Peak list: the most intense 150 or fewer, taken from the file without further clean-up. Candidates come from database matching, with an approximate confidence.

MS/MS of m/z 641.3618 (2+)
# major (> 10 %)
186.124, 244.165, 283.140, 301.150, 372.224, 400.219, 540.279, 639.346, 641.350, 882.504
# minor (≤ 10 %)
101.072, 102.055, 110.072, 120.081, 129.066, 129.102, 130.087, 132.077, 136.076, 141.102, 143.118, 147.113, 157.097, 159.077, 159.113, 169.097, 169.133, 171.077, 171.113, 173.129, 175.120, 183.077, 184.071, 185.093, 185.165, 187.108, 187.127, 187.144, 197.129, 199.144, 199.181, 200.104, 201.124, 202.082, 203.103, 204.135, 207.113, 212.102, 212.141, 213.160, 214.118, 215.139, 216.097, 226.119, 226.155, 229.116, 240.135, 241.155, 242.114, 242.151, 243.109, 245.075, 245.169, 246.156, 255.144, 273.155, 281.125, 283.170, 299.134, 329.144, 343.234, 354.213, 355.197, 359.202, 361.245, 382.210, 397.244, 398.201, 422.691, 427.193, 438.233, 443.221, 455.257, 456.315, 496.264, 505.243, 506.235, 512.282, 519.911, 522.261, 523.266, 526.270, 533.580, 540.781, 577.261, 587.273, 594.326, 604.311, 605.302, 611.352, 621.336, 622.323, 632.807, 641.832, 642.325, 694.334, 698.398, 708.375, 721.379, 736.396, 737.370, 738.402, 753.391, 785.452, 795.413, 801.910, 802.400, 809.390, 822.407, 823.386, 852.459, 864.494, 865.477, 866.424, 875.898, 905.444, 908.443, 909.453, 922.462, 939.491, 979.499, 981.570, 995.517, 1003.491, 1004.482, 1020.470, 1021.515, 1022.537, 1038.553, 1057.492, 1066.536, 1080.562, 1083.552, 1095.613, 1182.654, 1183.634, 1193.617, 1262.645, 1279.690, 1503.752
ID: VSNVPSNQLVPK
How sure: 99%
PTMs: none | Chemical formula: C56H96N16O18 | Mass error: +0.2 ppm | Bond coverage: 9 of 11 | Neutral mass: 1280.709 Da | Stretches of unproven order: S6-Q8
Matched peaks: 147.11 y1 +K; 244.17 y2 +P; 343.23 y3 +V; 456.32 y4 +L; 785.45 y7 +SNQ; 882.50 y8 +P; 981.57 y9 +V; 1095.61 y10 +N; 1182.65 y11 +S; 187.11 b2 +VS; 301.15 b3 +N; 400.22 b4 +V; 939.49 b9; 1038.55 b10 +V; 129.10 y1-H2O; 130.09 y1-NH3; 226.16 y2-H2O; 864.49 y8-H2O; 865.48 y8-NH3; 169.10 b2-H2O; 283.14 b3-H2O; 382.21 b4-H2O; 922.46 b9-NH3; 159.11 a2; 273.16 a3; 372.22 a4; 157.10 internal PS-CO; 169.13 internal VP-CO; 184.07 internal SN-H2O; 185.09 internal PS; 185.17 internal LV-CO; 186.12 internal NV-CO; 197.13 internal VP; 202.08 internal SN; 213.16 internal LV; 214.12 internal NV; 242.15 internal QL; 243.11 internal NQ; 281.13 internal PSN-H2O; 299.13 internal PSN; 398.20 internal SNVP; 427.19 internal PSNQ; 540.28 internal PSNQL; 639.35 internal PSNQLV; 101.07 imm Q; 187.13 internal NV-CO+i; 245.17 y2+i

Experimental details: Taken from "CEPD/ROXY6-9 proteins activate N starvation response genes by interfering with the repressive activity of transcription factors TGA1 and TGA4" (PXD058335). Taxonomy: Arabidopsis thaliana. Recorded for this sample: strain: Col-0; material: root; treatment: biotin 150 µM, 1 h; extract: streptavidin pull-down of biotinylated proteins. The digest was prepared with trypsin. Instrument: Q Exactive HF. Peaks come from MaxQuant's processed lists, in which most multiply charged fragments are given as 1+.